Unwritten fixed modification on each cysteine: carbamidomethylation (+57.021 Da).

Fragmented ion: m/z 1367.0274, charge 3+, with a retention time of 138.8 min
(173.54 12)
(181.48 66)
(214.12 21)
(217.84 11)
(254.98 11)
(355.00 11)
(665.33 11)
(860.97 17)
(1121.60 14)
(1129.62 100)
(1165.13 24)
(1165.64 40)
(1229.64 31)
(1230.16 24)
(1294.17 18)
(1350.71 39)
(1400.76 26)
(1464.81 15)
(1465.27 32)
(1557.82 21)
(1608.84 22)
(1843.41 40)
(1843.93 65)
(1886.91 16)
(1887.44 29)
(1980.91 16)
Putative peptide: AAALSPEDETWEVLEEAPPPVFPLRPGGLPGLCEWLR [fairly high]
Formula: C188H284N46O55S
Theoretical neutral mass: 4098.0561 Da
Error: +1.0 ppm
Explained intensity: 50%
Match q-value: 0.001
From protein: Immunity-related GTPase family Q protein (IRGQ, Q8WZA9)
Observed mass: 4098.060 Da
Order not fixed by the main ion series: P6-T10, W11-V13, P18-F22, P23-R37
Peak assignments: [(1129.62, "y_20++"), (1165.64, "y_21++ isotope"), (1843.41, "y_32++"), (1350.71, "y_24++"), (1229.64, "y_22++"), (1165.13, "y_21++"), (1557.82, "y_27++"), (214.12, "b_3"), (1294.17, "y_23++"), (860.97, "y_15++"), (1886.91, "y_33++")]

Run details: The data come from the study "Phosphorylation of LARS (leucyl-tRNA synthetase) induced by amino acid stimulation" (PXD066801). This sample is of Homo sapiens origin. The sample: strain: HEK293T; material: cells; genotype: overexpression of FLAG-tagged LARS; extract: anti-FLAG affinity purification, in-gel digest of LARS band. The protease here was trypsin. MS/MS acquired on Orbitrap Eclipse.